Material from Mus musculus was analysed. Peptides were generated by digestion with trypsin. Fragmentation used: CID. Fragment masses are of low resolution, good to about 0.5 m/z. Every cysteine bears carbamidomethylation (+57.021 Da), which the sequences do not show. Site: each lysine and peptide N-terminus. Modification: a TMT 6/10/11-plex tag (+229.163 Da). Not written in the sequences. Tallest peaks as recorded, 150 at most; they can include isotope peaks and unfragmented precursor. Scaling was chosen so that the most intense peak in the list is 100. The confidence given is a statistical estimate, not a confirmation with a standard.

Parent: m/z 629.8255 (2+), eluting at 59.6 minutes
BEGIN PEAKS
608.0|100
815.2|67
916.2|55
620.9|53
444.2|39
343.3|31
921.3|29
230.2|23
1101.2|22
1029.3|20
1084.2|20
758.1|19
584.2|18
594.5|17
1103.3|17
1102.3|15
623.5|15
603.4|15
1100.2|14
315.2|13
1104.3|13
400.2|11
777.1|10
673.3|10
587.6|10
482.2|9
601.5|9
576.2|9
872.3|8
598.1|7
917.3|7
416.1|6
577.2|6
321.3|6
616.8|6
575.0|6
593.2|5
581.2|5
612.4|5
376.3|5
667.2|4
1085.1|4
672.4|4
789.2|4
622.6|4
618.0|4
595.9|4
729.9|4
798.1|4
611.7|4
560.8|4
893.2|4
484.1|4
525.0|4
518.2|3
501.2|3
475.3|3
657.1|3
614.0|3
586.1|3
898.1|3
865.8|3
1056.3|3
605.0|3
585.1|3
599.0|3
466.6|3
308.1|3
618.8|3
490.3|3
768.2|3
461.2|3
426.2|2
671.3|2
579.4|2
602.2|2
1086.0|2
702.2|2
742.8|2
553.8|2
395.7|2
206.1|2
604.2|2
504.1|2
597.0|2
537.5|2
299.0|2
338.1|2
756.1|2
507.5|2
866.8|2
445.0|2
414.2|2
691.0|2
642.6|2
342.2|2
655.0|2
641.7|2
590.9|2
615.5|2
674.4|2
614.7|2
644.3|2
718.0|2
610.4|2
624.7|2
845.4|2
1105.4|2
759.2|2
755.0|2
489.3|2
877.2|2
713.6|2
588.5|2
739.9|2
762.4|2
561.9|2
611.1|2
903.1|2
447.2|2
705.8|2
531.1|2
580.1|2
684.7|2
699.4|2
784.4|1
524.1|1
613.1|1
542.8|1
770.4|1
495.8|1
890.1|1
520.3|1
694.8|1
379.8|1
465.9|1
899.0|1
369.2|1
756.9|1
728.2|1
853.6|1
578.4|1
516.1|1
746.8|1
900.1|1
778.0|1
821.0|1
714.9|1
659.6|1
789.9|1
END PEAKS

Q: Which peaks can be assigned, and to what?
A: 338.1 -> y2, 501.2 -> y3, 815.2 -> y6, 916.2 -> y7, 343.3 -> b1, 444.2 -> b2, 598.1 -> b4, 758.1 -> b5, 921.3 -> b6, 1084.2 -> b7, 484.1 -> y3-NH3, 798.1 -> y6-NH3, 426.2 -> b2-H2O, 315.2 -> a1, 416.1 -> a2, 620.9 -> parent-H2O²⁺, 599.0 -> b4+i, 759.2 -> b5+i, 917.3 -> y7+i, 1085.1 -> b7+i

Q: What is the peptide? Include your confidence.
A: LTPGCYYR
Conf.: 0.95

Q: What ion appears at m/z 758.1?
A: The peak at m/z 758.1 belongs to b5, i.e. the first 5 residues (LTPGC), charge 1+.